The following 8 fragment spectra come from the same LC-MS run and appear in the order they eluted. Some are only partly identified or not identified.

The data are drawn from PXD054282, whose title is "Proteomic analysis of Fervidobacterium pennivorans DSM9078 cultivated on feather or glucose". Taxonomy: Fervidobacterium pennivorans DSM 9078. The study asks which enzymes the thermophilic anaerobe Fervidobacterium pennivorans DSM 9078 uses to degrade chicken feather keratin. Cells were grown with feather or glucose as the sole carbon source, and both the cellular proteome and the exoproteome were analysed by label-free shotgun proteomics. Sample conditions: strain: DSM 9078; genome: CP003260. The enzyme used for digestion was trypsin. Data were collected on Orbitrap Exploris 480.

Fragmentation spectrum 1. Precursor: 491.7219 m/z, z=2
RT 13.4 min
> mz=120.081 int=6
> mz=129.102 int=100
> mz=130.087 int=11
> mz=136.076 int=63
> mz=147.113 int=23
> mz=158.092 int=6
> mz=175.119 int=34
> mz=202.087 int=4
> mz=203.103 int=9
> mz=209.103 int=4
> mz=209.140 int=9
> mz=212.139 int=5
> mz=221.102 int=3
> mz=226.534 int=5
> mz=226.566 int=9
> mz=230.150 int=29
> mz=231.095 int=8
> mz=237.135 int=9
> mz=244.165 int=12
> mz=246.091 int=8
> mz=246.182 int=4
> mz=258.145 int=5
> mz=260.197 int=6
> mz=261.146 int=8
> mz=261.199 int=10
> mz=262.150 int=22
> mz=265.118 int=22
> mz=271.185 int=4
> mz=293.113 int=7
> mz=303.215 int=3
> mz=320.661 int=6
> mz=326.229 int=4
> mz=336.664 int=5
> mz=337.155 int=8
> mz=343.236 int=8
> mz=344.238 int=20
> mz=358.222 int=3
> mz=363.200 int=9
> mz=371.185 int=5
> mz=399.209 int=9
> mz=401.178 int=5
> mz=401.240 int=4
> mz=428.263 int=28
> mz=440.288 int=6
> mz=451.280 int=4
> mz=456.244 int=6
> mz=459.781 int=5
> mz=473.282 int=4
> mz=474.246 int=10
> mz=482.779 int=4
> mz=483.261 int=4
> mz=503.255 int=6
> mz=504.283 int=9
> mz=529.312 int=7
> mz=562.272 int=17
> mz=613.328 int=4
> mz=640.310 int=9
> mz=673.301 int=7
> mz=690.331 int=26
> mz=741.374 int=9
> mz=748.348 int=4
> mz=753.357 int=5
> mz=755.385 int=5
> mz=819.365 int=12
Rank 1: YEQYSHR (98%)
Assigned peaks: 175.119 y1, 399.209 y3, 562.272 y4, 690.331 y5, 819.365 y6, 293.113 b2, 158.092 y1-NH3, 673.301 y5-NH3, 336.664 y5-H2O 2+, 337.155 y5-NH3 2+, 265.118 a2, 136.076 immonium Y

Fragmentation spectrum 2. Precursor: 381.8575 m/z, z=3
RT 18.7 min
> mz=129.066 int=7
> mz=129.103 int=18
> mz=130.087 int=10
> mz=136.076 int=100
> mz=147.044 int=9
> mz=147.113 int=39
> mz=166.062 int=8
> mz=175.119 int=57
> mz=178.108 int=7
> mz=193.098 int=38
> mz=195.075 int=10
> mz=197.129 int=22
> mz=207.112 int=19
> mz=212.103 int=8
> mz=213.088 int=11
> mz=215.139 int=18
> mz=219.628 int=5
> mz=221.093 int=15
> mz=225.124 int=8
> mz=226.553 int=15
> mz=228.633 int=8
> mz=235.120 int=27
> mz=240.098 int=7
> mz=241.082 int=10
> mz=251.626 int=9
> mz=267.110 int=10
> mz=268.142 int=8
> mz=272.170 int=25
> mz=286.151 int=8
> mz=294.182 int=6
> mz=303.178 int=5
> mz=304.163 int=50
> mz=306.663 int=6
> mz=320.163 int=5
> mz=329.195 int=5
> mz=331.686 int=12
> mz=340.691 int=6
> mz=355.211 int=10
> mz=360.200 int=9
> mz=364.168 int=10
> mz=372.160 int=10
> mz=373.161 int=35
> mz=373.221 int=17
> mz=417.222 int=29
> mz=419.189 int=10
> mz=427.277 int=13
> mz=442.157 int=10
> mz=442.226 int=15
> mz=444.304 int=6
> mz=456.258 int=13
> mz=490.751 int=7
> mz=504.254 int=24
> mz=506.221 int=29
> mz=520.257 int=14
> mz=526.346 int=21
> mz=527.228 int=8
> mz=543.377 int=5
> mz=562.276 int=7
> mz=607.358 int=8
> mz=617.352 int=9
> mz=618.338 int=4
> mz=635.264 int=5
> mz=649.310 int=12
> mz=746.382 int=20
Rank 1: YPHELSGGQR (99%)
Assigned peaks: 175.119 y1, 303.178 y2, 360.200 y3, 417.222 y4, 504.254 y5, 746.382 y7, 442.226 y8 2+, 490.751 y9 2+, 527.228 b4, 286.151 y2-NH3, 136.076 immonium Y

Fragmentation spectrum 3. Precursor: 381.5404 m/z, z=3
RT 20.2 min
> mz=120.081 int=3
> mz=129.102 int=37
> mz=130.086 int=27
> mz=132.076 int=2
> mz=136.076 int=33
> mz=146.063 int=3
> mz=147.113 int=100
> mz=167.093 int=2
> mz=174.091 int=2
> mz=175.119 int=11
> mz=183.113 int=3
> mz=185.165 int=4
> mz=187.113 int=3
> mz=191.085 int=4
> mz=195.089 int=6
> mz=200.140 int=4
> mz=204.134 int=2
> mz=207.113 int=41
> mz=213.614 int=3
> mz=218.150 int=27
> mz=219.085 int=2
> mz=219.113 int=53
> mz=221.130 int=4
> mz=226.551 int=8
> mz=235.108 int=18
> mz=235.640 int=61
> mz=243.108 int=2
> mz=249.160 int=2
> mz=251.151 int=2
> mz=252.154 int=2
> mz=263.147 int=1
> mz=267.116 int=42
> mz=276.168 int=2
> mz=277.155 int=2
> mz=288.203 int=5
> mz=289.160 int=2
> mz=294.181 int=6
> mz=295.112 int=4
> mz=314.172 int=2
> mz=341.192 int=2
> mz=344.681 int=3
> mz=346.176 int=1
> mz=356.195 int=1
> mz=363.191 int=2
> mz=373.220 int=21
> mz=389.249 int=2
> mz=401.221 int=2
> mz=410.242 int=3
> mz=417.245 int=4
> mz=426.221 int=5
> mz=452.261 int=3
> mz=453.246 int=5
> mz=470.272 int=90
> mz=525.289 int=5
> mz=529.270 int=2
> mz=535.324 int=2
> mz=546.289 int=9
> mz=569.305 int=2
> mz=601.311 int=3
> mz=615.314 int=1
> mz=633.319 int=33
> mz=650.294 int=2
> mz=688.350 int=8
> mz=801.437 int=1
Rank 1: GGQVIYVHNR (90%)
Assigned peaks: 175.119 y1, 289.160 y2, 426.221 y3, 213.614 y3 2+, 525.289 y4, 263.147 y4 2+, 688.350 y5, 344.681 y5 2+, 801.437 y6, 401.221 y6 2+, 243.108 b3, 136.076 immonium Y

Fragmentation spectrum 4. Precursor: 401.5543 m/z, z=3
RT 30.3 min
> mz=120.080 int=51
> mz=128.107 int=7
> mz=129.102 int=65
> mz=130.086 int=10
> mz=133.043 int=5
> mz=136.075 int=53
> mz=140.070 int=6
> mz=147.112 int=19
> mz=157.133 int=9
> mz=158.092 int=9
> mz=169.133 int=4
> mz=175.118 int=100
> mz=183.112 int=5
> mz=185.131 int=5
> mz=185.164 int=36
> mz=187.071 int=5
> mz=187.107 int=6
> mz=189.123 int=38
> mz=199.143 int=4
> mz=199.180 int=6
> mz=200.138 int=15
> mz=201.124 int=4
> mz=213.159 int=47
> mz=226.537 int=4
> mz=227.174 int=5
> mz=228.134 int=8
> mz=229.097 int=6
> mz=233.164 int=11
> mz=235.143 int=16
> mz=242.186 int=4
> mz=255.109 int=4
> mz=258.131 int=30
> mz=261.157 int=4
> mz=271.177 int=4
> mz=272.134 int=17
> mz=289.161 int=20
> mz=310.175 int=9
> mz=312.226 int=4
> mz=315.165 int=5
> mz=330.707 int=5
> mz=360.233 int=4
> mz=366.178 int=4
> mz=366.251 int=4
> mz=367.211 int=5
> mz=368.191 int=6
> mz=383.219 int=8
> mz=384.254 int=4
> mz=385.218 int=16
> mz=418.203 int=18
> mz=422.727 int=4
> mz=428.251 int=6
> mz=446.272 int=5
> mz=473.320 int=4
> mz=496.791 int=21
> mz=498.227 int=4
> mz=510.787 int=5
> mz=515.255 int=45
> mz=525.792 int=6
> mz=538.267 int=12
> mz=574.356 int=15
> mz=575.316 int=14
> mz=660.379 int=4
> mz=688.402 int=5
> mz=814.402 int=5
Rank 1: FLKGELPENR (99%)
Assigned peaks: 175.118 y1, 289.161 y2, 418.203 y3, 515.255 y4, 258.131 y4 2+, 814.402 y7, 261.157 b2, 446.272 b4, 575.316 b5, 688.402 b6, 158.092 y1-NH3, 272.134 y2-NH3, 498.227 y4-NH3, 233.164 a2, 315.165 int(KGE), 428.251 int(LKGE), 120.080 immonium F

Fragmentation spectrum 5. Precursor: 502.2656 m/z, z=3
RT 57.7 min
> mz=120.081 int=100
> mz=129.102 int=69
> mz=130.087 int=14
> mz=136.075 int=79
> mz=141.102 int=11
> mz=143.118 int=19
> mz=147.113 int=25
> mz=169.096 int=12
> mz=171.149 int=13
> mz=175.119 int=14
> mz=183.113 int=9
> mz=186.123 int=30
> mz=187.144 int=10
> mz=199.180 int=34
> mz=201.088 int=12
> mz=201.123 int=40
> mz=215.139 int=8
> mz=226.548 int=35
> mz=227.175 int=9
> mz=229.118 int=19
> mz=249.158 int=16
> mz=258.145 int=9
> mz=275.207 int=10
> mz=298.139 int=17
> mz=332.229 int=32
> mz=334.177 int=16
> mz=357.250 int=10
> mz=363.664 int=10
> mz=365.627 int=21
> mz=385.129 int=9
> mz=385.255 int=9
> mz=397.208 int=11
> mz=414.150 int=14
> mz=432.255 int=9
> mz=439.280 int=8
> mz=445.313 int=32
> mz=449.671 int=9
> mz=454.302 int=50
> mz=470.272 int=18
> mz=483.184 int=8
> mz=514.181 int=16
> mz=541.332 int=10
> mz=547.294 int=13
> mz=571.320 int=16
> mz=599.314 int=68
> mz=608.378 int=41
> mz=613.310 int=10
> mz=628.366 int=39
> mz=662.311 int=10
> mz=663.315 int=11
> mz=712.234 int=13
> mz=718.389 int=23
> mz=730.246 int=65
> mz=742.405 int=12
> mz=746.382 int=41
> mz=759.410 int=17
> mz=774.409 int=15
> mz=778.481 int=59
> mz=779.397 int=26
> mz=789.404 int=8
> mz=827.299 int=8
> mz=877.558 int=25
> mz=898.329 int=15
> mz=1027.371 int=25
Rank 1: RALEEFMSSPPLK (99%)
Assigned peaks: 147.113 y1, 357.250 y3, 454.302 y4, 541.332 y5, 628.366 y6, 759.410 y7, 470.272 b4, 599.314 b5, 746.382 b6, 129.102 y1-H2O, 130.087 y1-NH3, 571.320 a5, 718.389 a6, 120.081 immonium F

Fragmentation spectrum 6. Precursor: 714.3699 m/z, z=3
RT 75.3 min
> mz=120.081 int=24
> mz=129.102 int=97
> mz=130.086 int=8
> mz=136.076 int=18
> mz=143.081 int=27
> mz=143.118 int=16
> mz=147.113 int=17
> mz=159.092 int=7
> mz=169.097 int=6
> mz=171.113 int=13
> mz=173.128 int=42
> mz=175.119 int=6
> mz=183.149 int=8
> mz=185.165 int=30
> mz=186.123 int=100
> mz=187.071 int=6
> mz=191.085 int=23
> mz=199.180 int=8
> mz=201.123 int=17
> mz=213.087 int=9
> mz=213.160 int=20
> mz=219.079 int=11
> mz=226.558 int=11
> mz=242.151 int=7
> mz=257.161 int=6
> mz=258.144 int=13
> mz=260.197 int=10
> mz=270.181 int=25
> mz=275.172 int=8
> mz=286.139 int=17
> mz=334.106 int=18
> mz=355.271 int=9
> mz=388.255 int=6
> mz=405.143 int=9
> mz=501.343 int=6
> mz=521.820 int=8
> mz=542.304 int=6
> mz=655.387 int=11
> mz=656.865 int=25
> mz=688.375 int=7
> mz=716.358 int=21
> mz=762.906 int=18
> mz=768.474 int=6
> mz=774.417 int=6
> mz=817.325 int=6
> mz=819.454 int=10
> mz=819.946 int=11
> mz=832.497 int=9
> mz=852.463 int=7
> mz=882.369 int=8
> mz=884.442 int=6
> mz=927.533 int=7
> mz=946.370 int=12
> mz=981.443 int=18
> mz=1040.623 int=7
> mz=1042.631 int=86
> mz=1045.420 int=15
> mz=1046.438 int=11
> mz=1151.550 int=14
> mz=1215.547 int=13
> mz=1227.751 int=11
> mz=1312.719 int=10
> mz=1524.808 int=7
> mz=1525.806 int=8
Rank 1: SMDAVLPDPEALKYVHDLK (99%)
Assigned peaks: 147.113 y1, 260.197 y2, 774.417 y6, 1312.719 y11, 656.865 y11 2+, 1524.808 y13, 762.906 y13 2+, 819.454 y14 2+, 219.079 b2, 334.106 b3, 405.143 b4, 129.102 y1-H2O, 130.086 y1-NH3, 191.085 a2, 136.076 immonium Y, 1525.806 y13 13C

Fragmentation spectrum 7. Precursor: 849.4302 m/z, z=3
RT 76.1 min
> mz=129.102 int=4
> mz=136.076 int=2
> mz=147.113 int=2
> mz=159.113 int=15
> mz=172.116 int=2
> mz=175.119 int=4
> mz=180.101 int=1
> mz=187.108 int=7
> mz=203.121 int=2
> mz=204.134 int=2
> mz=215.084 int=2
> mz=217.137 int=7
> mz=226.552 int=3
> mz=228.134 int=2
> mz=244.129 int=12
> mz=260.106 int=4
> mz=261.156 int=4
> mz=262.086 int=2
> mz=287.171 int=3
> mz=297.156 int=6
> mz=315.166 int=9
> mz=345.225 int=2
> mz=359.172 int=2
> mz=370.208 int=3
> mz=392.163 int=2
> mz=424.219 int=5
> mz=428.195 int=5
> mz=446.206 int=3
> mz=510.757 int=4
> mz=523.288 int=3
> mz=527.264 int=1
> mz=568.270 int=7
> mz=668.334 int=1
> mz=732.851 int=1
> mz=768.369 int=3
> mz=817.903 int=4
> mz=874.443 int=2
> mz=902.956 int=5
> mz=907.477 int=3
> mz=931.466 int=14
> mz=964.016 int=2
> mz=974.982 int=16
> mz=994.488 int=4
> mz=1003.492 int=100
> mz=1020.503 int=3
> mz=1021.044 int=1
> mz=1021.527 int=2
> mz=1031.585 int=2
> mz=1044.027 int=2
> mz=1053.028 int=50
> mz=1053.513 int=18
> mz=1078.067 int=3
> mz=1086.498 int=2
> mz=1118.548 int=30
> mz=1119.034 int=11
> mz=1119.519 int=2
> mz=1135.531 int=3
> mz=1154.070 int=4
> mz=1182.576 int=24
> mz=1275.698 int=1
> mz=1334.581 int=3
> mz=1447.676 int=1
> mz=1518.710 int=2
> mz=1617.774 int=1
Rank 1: MLM(ox)NNLDPEVARDPANLIVYGGK (60%); else M(ox)LMNNLDPEVARDPANLIVYGGK (30%)
The peaks do not settle the modification site.
Assigned peaks for the leading candidate: 147.113 y1, 204.134 y2, 261.156 y3, 424.219 y4, 523.288 y5, 1031.585 y10, 907.477 y17 2+, 964.016 y18 2+, 1021.044 y19 2+, 1078.067 y20 2+, 392.163 b3, 129.102 y1-H2O, 187.108 y2-NH3, 244.129 y3-NH3, 1003.492 b18-H2O 2+, 1053.028 b19-H2O 2+, 1053.513 b19-NH3 2+, 217.137 a2, 228.134 int(NL), 262.086 int(M(ox)N), 668.334 int(PEVARD), 136.076 immonium Y

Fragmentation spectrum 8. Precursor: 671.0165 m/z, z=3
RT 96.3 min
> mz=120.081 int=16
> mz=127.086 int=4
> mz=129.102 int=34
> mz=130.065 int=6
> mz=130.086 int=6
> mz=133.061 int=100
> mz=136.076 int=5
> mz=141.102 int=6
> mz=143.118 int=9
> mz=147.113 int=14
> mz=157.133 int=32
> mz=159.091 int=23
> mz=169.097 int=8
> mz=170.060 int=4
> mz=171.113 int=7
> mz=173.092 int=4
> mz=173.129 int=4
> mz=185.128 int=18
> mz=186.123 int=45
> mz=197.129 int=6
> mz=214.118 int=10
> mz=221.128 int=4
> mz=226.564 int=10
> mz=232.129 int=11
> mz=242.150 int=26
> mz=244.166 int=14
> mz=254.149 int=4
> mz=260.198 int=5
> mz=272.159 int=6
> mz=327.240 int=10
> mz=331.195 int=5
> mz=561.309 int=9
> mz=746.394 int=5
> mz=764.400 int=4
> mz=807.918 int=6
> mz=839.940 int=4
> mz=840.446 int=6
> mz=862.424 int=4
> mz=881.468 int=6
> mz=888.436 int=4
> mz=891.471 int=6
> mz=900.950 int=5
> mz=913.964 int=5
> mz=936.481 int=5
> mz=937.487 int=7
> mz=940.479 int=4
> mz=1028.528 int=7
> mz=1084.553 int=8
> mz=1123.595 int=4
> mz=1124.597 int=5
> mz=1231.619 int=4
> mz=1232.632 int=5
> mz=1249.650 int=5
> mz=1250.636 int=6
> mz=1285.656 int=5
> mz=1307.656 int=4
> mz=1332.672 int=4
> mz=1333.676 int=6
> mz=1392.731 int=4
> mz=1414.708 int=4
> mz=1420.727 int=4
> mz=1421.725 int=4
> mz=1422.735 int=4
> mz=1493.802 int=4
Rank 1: GKM(ox)TLLDDMREVFGAALK (90%)
Assigned peaks: 147.113 y1, 260.198 y2, 561.309 y10 2+, 839.940 y15 2+, 186.123 b2, 129.102 y1-H2O, 130.086 y1-NH3, 169.097 b2-NH3, 120.081 immonium F, 840.446 y15 2+ 13C
Probably mixed in: NVWSIEGSLHFWNLSPK [z=3] - 214.118 b2, 244.166 y2, 331.195 y3, 891.471 y7, 1028.528 y8, 1414.708 y12